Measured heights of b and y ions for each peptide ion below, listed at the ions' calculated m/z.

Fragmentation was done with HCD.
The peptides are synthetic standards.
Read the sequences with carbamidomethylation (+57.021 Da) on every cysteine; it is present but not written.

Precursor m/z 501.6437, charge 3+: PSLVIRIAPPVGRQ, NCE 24
m/z = 147.076; height = 3; id = y1
m/z = 185.092; height = 18; id = b2
m/z = 298.176; height = 6; id = b3
m/z = 327.190; height = 44; id = y6^2
m/z = 333.719; height = 9; id = b6^2
m/z = 360.199; height = 1; id = y3
m/z = 362.709; height = 2; id = y7^2
m/z = 390.261; height = 6; id = b7^2
m/z = 397.245; height = 5; id = b4
m/z = 425.779; height = 43; id = b8^2
m/z = 459.267; height = 2; id = y4
m/z = 474.305; height = 13; id = b9^2
m/z = 497.301; height = 3; id = y9^2
m/z = 553.843; height = 23; id = y10^2
m/z = 556.320; height = 19; id = y5
m/z = 603.378; height = 36; id = y11^2
m/z = 653.373; height = 32; id = y6
m/z = 659.919; height = 70; id = y12^2
m/z = 703.436; height = 100; id = y13^2
m/z = 724.410; height = 2; id = y7
m/z = 779.514; height = 1; id = b7
m/z = 837.494; height = 2; id = y8
m/z = 850.551; height = 21; id = b8

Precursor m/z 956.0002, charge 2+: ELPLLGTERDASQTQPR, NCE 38
m/z = 175.119; height = 16; id = y1
m/z = 243.134; height = 47; id = b2
m/z = 272.172; height = 68; id = y2
m/z = 340.187; height = 42; id = b3
m/z = 400.230; height = 16; id = y3
m/z = 453.271; height = 26; id = b4
m/z = 501.278; height = 16; id = y4
m/z = 529.771; height = 42; id = y9^2
m/z = 594.292; height = 5; id = y10^2
m/z = 629.337; height = 11; id = y5
m/z = 644.816; height = 5; id = y11^2
m/z = 673.326; height = 11; id = y12^2
m/z = 716.369; height = 21; id = y6
m/z = 729.868; height = 16; id = y13^2
m/z = 787.406; height = 100; id = y7
m/z = 834.937; height = 63; id = y15^2
m/z = 891.479; height = 63; id = y16^2
m/z = 902.433; height = 37; id = y8
m/z = 1009.568; height = 5; id = b9
m/z = 1124.595; height = 42; id = b10
m/z = 1187.576; height = 5; id = y10
m/z = 1282.664; height = 5; id = b12
m/z = 1511.770; height = 5; id = b14
m/z = 1639.829; height = 11; id = b15

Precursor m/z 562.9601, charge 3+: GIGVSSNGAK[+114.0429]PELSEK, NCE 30
m/z = 147.113; height = 7; id = y1
m/z = 171.113; height = 26; id = b2
m/z = 228.134; height = 16; id = b3
m/z = 276.155; height = 3; id = y2
m/z = 327.203; height = 3; id = b4
m/z = 351.687; height = 6; id = y6^2
m/z = 363.187; height = 14; id = y3
m/z = 472.756; height = 5; id = y7^2
m/z = 476.271; height = 9; id = y4
m/z = 508.275; height = 2; id = y8^2
m/z = 536.785; height = 6; id = y9^2
m/z = 593.807; height = 11; id = y10^2
m/z = 605.314; height = 3; id = y5
m/z = 615.310; height = 2; id = b7
m/z = 637.323; height = 12; id = y11^2
m/z = 672.331; height = 15; id = b8
m/z = 680.839; height = 40; id = y12^2
m/z = 702.367; height = 100; id = y6
m/z = 730.373; height = 5; id = y13^2
m/z = 743.368; height = 1; id = b9
m/z = 758.884; height = 54; id = y14^2
m/z = 944.505; height = 18; id = y7
m/z = 985.506; height = 1; id = b10
m/z = 1015.542; height = 7; id = y8
m/z = 1072.563; height = 15; id = y9
m/z = 1186.606; height = 6; id = y10
m/z = 1273.638; height = 2; id = y11
m/z = 1360.670; height = 4; id = y12

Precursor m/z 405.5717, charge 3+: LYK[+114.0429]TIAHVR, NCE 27
m/z = 175.119; height = 20; id = y1
m/z = 206.127; height = 17; id = y3^2
m/z = 241.645; height = 13; id = y4^2
m/z = 274.187; height = 24; id = y2
m/z = 277.155; height = 13; id = b2
m/z = 298.187; height = 5; id = y5^2
m/z = 310.674; height = 1; id = b4^2
m/z = 348.711; height = 13; id = y6^2
m/z = 411.246; height = 52; id = y3
m/z = 469.780; height = 100; id = y7^2
m/z = 471.264; height = 1; id = b7^2
m/z = 482.283; height = 82; id = y4
m/z = 519.293; height = 7; id = b3
m/z = 551.312; height = 86; id = y8^2
m/z = 595.367; height = 36; id = y5
m/z = 620.340; height = 7; id = b4
m/z = 696.415; height = 62; id = y6
m/z = 733.424; height = 1; id = b5
m/z = 938.553; height = 2; id = y7

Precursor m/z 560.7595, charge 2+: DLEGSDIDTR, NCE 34
m/z = 175.119; height = 10; id = y1
m/z = 229.118; height = 46; id = b2
m/z = 276.167; height = 100; id = y2
m/z = 358.161; height = 4; id = b3
m/z = 391.194; height = 23; id = y3
m/z = 415.182; height = 1; id = b4
m/z = 504.278; height = 23; id = y4
m/z = 619.305; height = 15; id = y5
m/z = 706.337; height = 19; id = y6
m/z = 763.358; height = 100; id = y7
m/z = 892.401; height = 77; id = y8

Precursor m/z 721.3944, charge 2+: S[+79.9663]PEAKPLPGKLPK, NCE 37
m/z = 147.113; height = 19; id = y1
m/z = 244.166; height = 100; id = y2
m/z = 265.058; height = 7; id = b2
m/z = 357.250; height = 12; id = y3
m/z = 394.101; height = 13; id = b3
m/z = 524.847; height = 4; id = y10^2
m/z = 637.895; height = 7; id = y12^2
m/z = 639.419; height = 32; id = y6
m/z = 752.503; height = 2; id = y7
m/z = 849.556; height = 53; id = y8
m/z = 977.651; height = 11; id = y9
m/z = 1048.688; height = 18; id = y10
m/z = 1177.730; height = 3; id = y11

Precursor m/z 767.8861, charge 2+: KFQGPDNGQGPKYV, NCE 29
m/z = 118.086; height = 4; id = y1
m/z = 276.171; height = 23; id = b2
m/z = 281.150; height = 24; id = y2
m/z = 404.229; height = 41; id = b3
m/z = 409.245; height = 6; id = y3
m/z = 461.251; height = 14; id = b4
m/z = 506.297; height = 20; id = y4
m/z = 515.241; height = 7; id = b10^2
m/z = 563.319; height = 37; id = y5
m/z = 627.815; height = 21; id = b12^2
m/z = 630.304; height = 14; id = y12^2
m/z = 673.330; height = 37; id = b6
m/z = 703.839; height = 13; id = y13^2
m/z = 709.347; height = 100; id = b13^2
m/z = 748.399; height = 17; id = y7
m/z = 787.373; height = 10; id = b7
m/z = 844.395; height = 7; id = b8
m/z = 862.442; height = 37; id = y8
m/z = 972.453; height = 35; id = b9
m/z = 1029.475; height = 39; id = b10
m/z = 1074.521; height = 23; id = y10
m/z = 1126.528; height = 7; id = b11
m/z = 1131.543; height = 80; id = y11
m/z = 1259.601; height = 17; id = y12
m/z = 1406.670; height = 20; id = y13

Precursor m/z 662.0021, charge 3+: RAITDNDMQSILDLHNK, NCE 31
m/z = 147.113; height = 3; id = y1
m/z = 261.156; height = 14; id = y2
m/z = 336.177; height = 1; id = b6^2
m/z = 341.230; height = 13; id = b3
m/z = 370.208; height = 3; id = y6^2
m/z = 393.691; height = 10; id = b7^2
m/z = 398.215; height = 18; id = y3
m/z = 426.751; height = 2; id = y7^2
m/z = 442.277; height = 7; id = b4
m/z = 459.211; height = 4; id = b8^2
m/z = 470.267; height = 3; id = y8^2
m/z = 511.299; height = 19; id = y4
m/z = 523.240; height = 2; id = b9^2
m/z = 557.304; height = 15; id = b5
m/z = 566.756; height = 7; id = b10^2
m/z = 599.816; height = 1; id = y10^2
m/z = 626.326; height = 20; id = y5
m/z = 671.347; height = 11; id = b6
m/z = 739.410; height = 38; id = y6
m/z = 786.374; height = 100; id = b7
m/z = 852.494; height = 15; id = y7
m/z = 917.415; height = 31; id = b8
m/z = 939.526; height = 37; id = y8
m/z = 1045.473; height = 8; id = b9
m/z = 1067.584; height = 8; id = y9
m/z = 1132.505; height = 8; id = b10
m/z = 1245.589; height = 2; id = b11

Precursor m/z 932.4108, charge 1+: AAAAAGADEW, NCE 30
m/z = 143.081; height = 16; id = b2
m/z = 205.097; height = 20; id = y1
m/z = 214.119; height = 73; id = b3
m/z = 285.156; height = 100; id = b4
m/z = 334.140; height = 10; id = y2
m/z = 356.193; height = 35; id = b5
m/z = 413.214; height = 84; id = b6
m/z = 449.167; height = 6; id = y3
m/z = 484.251; height = 19; id = b7
m/z = 520.204; height = 3; id = y4
m/z = 577.225; height = 7; id = y5
m/z = 599.278; height = 17; id = b8
m/z = 648.262; height = 13; id = y6
m/z = 719.299; height = 5; id = y7
m/z = 728.321; height = 7; id = b9
m/z = 790.337; height = 2; id = y8

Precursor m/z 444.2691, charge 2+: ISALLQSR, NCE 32
m/z = 175.119; height = 11; id = y1
m/z = 201.123; height = 23; id = b2
m/z = 252.150; height = 2; id = y4^2
m/z = 262.151; height = 7; id = y2
m/z = 272.160; height = 15; id = b3
m/z = 308.692; height = 2; id = y5^2
m/z = 385.245; height = 5; id = b4
m/z = 390.210; height = 23; id = y3
m/z = 503.294; height = 52; id = y4
m/z = 616.378; height = 34; id = y5
m/z = 687.415; height = 73; id = y6
m/z = 774.447; height = 100; id = y7

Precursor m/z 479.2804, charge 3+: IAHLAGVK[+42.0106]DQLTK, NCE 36
m/z = 147.113; height = 29; id = y1
m/z = 185.128; height = 4; id = b2
m/z = 248.160; height = 48; id = y2
m/z = 322.187; height = 100; id = b3
m/z = 361.245; height = 24; id = y3
m/z = 387.721; height = 9; id = y6^2
m/z = 416.756; height = 2; id = b8^2
m/z = 435.271; height = 27; id = b4
m/z = 489.303; height = 25; id = y4
m/z = 506.309; height = 22; id = b5
m/z = 563.330; height = 66; id = b6
m/z = 604.330; height = 68; id = y5
m/z = 626.356; height = 5; id = y11^2
m/z = 662.398; height = 36; id = b7
m/z = 774.436; height = 46; id = y6
m/z = 832.504; height = 3; id = b8
m/z = 873.504; height = 2; id = y7
m/z = 930.525; height = 3; id = y8
m/z = 947.531; height = 3; id = b9
m/z = 1001.563; height = 5; id = y9
m/z = 1075.589; height = 2; id = b10
m/z = 1114.647; height = 3; id = y10